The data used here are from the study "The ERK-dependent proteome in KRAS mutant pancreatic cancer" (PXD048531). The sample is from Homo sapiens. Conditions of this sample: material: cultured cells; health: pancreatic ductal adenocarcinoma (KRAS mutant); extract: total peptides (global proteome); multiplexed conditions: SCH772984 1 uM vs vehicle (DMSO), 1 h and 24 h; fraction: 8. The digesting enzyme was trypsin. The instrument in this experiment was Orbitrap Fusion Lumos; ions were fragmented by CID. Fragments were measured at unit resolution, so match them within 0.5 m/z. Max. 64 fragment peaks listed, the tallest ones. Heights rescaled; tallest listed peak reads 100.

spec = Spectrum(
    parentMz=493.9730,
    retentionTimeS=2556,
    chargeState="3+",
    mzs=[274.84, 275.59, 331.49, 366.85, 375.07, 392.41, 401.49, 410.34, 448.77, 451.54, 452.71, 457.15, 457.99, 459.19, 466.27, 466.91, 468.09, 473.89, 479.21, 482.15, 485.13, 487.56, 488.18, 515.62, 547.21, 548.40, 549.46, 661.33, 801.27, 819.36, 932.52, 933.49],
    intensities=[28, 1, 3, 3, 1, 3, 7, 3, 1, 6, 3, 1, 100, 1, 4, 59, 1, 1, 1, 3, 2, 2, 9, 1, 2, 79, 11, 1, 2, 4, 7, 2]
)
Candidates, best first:
#1 [+304.2071]-TQPTSLPK[+304.2071] (likely, 80%)
#2 [+304.2071]-DQLATVPK[+304.2071] (long shot, 15%)
More than one sequence is compatible with the scan.
Neutral mass: 1478.897 Da
Assigned peaks for the first candidate:
457.99 b6-H2O^2
548.40 y2
466.91 b6^2
274.84 y2^2
549.46 y2 isotope
488.18 precursor-H2O^3
932.52 b6
451.54 y1
819.36 b5
410.34 b5^2
366.85 b4^2
331.49 y3^2
933.49 b6 isotope